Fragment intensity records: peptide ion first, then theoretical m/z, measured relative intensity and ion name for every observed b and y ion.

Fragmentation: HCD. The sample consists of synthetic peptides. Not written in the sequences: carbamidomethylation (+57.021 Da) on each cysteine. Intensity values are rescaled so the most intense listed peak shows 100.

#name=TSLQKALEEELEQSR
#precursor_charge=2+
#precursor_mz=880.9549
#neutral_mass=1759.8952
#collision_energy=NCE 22
#m/z (Th)	RA	ion
1203.5852	100	y(10)
890.4214	78	y(7)
1132.5481	76	y(9)
871.4883	67	b(8)
730.3730	62	y(12) 2+
629.3617	57	b(6)
430.2296	56	b(4)
1019.4640	53	y(8)
786.9150	46	y(13) 2+
558.3246	43	b(5)
390.2096	38	y(3)
742.4457	33	b(7)
666.3437	31	y(11) 2+
632.3362	29	y(5)
519.2521	19	y(4)
761.3788	17	y(6)
1331.6802	14	y(11)
1129.5735	12	b(10)
1371.7002	12	b(12)
262.1510	12	y(2)

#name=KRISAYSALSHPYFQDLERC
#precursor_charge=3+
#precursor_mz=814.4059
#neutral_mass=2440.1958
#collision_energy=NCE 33
#m/z (Th)	RA	ion
1227.5463	100	y(9)
607.8356	47	b(11) 2+
614.2768	45	y(9) 2+
577.2762	41	y(4)
967.4302	39	y(7)
1077.6051	35	b(10)
179.0485	33	y(1)
1130.4935	25	y(8)
1214.6641	24	b(11)
820.3618	24	y(6)
692.3032	19	y(5)
877.4890	18	b(8)
335.1496	18	y(2)
990.5731	18	b(9)
439.2481	12	b(8) 2+
539.3062	11	b(10) 2+
932.9706	11	b(16) 2+
682.8062	11	y(10) 2+
737.8937	8	b(13) 2+
495.7902	8	b(9) 2+
285.2033	6	b(2)
464.1922	6	y(3)
656.3621	6	b(12) 2+
719.4199	4	b(6)
811.4279	4	b(14) 2+
403.7296	4	b(7) 2+
989.5127	4	b(17) 2+
726.3223	3	y(11) 2+
556.3566	3	b(5)
875.4572	2	b(15) 2+
1451.6372	2	y(11)
1079.0071	2	y(18) 2+
782.8643	2	y(12) 2+
484.2187	2	y(7) 2+

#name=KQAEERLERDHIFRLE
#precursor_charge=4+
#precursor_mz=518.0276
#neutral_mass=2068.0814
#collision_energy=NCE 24
#m/z (Th)	RA	ion
647.6694	100	y(15) 3+
538.2900	75	y(12) 3+
604.9832	37	y(14) 3+
419.2178	18	b(10) 3+
457.2405	12	b(4)
148.0604	7	y(1)
495.2758	5	y(11) 3+
814.4570	4	y(6)
257.1608	2	b(2)
581.3042	2	y(13) 3+
492.7591	1	b(8) 2+
465.2456	1	y(7) 2+
407.7321	1	y(6) 2+
664.3595	1	y(10) 2+
339.2027	1	y(5) 2+
261.1445	1	y(2)
543.2961	1	y(8) 2+

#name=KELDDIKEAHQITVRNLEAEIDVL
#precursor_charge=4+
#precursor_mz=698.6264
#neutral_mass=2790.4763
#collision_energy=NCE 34
#m/z (Th)	RA	ion
132.1019	100	y(1)
854.4451	80	b(22) 3+
778.4080	67	b(20) 3+
735.3939	33	b(19) 3+
654.3331	24	b(11) 2+
711.7148	22	b(18) 3+
231.1703	21	y(2)
1167.1084	19	b(20) 2+
1281.1639	16	b(22) 2+
769.4166	15	y(20) 3+
710.8752	14	b(12) 2+
590.3038	14	b(10) 2+
601.2828	12	b(5)
486.2558	12	b(4)
1039.5657	11	y(18) 2+
714.3668	10	b(6)
258.1448	10	b(2)
371.2289	9	b(3)
1102.5872	9	b(19) 2+
971.5044	8	b(8)
761.3990	7	b(13) 2+
816.1027	6	b(21) 3+
1067.0686	6	b(18) 2+
845.4536	5	y(22) 3+
668.7006	4	b(17) 3+
842.4618	4	b(7)

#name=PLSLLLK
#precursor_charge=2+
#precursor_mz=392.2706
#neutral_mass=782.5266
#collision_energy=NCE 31
#m/z (Th)	RA	ion
573.3970	100	y(5)
686.4811	79	y(6)
147.1128	47	y(1)
260.1969	46	y(2)
211.1441	32	b(2)
411.2602	25	b(4)
298.1761	20	b(3)
373.2809	18	y(3)
524.3442	15	b(5)
486.3650	7	y(4)

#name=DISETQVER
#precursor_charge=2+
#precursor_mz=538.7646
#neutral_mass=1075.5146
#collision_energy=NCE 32
#m/z (Th)	RA	ion
848.4108	100	y(7)
632.3362	30	y(5)
761.3788	15	y(6)
229.1183	15	b(2)
531.2885	8	y(4)
175.1190	7	y(1)
403.2299	6	y(3)
304.1616	4	y(2)
316.1503	3	b(3)
316.6718	1	y(5) 2+
546.2406	1	b(5)
424.7090	1	y(7) 2+
445.1929	1	b(4)

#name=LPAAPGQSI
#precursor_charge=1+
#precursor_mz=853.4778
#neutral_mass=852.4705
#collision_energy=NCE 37
#m/z (Th)	RA	ion
501.2667	100	y(5)
282.1812	60	b(3)
211.1441	39	b(2)
353.2183	28	b(4)
219.1339	17	y(2)
572.3038	14	y(6)
132.1019	12	y(1)
347.1925	10	y(3)
404.2140	6	y(4)
740.3937	4	y(8)
507.2926	2	b(6)
450.2711	1	b(5)
635.3511	1	b(7)
722.3832	1	b(8)

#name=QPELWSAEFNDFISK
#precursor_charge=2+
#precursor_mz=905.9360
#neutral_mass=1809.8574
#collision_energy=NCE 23
#m/z (Th)	RA	ion
1157.5474	100	y(10)
1070.5153	34	y(9)
234.1448	32	y(2)
1343.6266	31	y(11)
999.4782	31	y(8)
870.4356	26	y(7)
723.3672	12	y(6)
494.2973	11	y(4)
347.2289	10	y(3)
672.3170	10	y(11) 2+
654.3246	8	b(5)
468.2453	7	b(4)
728.8590	5	y(12) 2+
147.1128	5	y(1)
841.9067	5	y(14) 2+
793.3803	4	y(13) 2+
941.4363	3	b(8)
355.1612	3	b(3)
741.3566	3	b(6)
1456.7107	3	y(12)
1088.5048	2	b(9)
226.1186	2	b(2)
1317.5746	1	b(11)
812.3937	1	b(7)
1585.7533	1	y(13)

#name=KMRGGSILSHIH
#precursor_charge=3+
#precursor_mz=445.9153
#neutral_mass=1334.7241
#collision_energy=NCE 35
#m/z (Th)	RA	ion
156.0768	100	y(1)
493.2518	24	y(4)
269.1608	21	y(2)
606.3358	13	y(5)
730.4028	13	b(7)
604.3218	8	y(11) 2+
534.2925	7	b(10) 2+
406.2197	7	y(3)
617.3188	7	b(6)
930.5189	6	b(9)
309.1630	5	b(6) 2+
247.1295	5	y(4) 2+
365.7051	4	b(7) 2+
303.6715	4	y(5) 2+
203.6135	3	y(3) 2+
530.2867	2	b(5)
465.7631	2	b(9) 2+
843.4869	2	b(8)
538.8016	2	y(10) 2+
416.2438	2	b(3)
422.2471	2	b(8) 2+
1067.5779	1	b(10)

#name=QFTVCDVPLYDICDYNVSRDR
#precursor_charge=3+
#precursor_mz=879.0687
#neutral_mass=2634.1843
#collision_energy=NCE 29
#m/z (Th)	RA	ion
893.4149	100	y(14) 2+
1080.4779	62	y(17) 2+
942.9491	42	y(15) 2+
1180.5359	35	y(19) 2+
1000.4625	30	y(16) 2+
649.3013	24	y(10) 2+
1130.0121	18	y(18) 2+
276.1343	14	b(2)
909.4537	12	y(7)
175.1190	11	y(1)
377.1819	9	b(3)
455.2305	8	y(7) 2+
788.3464	5	y(12) 2+
706.8148	4	y(11) 2+
1297.5953	3	y(10)
844.8885	3	y(13) 2+
1254.0701	2	y(20) 2+
1611.7181	2	b(13)
476.2504	2	b(4)
290.1459	2	y(2)
592.7593	1	y(9) 2+
512.7440	1	y(8) 2+
850.3763	1	b(7)
751.3079	1	b(6)
1024.4806	1	y(8)
1184.5114	1	y(9)
533.2791	1	y(4)
636.2810	1	b(5)

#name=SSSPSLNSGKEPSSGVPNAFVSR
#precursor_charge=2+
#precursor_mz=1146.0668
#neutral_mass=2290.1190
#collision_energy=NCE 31
#m/z (Th)	RA	ion
1217.6273	100	y(12)
790.4206	65	y(7)
1074.5062	32	b(11)
1346.6699	30	y(13)
1015.5187	29	y(20) 2+
1531.7864	12	y(15)
1618.8184	11	y(16)
946.5105	10	y(9)
1059.0347	10	y(21) 2+
1732.8613	10	y(17)
1501.7129	9	b(16)
262.1510	9	y(2)
361.2194	8	y(3)
175.1190	7	y(1)
1033.5425	7	y(10)
508.2878	6	y(4)
1474.7649	6	y(14)
1120.5746	5	y(11)
945.4636	5	b(10)
866.9343	5	y(17) 2+
579.3250	4	y(5)
673.3151	4	b(7)
923.4763	4	y(18) 2+
559.2722	3	b(6)
889.4890	3	y(8)
693.3679	3	y(6)
760.3472	3	b(8)
446.1881	3	b(5)
809.9128	3	y(16) 2+
766.3968	2	y(15) 2+
1258.5909	2	b(13)
1932.9774	2	y(19)
586.2831	2	b(12) 2+
817.3687	1	b(9)
892.4265	1	b(19) 2+
1845.9453	1	y(18)
1171.5590	1	b(12)
1402.6445	1	b(15)
359.1561	1	b(4)
737.8860	1	y(14) 2+